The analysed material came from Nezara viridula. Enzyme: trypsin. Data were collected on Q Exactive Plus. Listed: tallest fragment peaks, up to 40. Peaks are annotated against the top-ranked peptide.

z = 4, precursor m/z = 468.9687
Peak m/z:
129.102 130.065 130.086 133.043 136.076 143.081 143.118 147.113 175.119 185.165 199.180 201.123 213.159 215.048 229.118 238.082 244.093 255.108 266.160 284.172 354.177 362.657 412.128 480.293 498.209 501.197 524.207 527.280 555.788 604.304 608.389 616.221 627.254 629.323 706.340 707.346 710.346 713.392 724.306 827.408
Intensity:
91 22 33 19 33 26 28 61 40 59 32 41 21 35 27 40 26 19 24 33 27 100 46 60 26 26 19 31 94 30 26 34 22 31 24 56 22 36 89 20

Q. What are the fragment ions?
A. 147.113 y1 +K, 284.172 y2 +H, 480.293 y4 +PV, 608.389 y5 +K, 527.280 y9++, 555.788 y10++ +G, 629.323 y11++ +F, 143.081 b2 +AA, 501.197 b5 +END, 616.221 b6 +D, 129.102 y1-H2O, 130.086 y1-NH3, 266.160 y2-H2O, 133.043 imm. C(cam)

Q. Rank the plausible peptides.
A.
#1 AAENDDFGGC[Carbamidomethyl]DIKPVHK	99%

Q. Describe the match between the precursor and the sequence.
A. Calculated m/z 468.9691 implies an error of -0.8 ppm.

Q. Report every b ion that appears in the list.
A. b2, b5 and b6.

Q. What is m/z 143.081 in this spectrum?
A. m/z 143.081 is identified as b2, representing the first 2 residues (AA), charge 1+.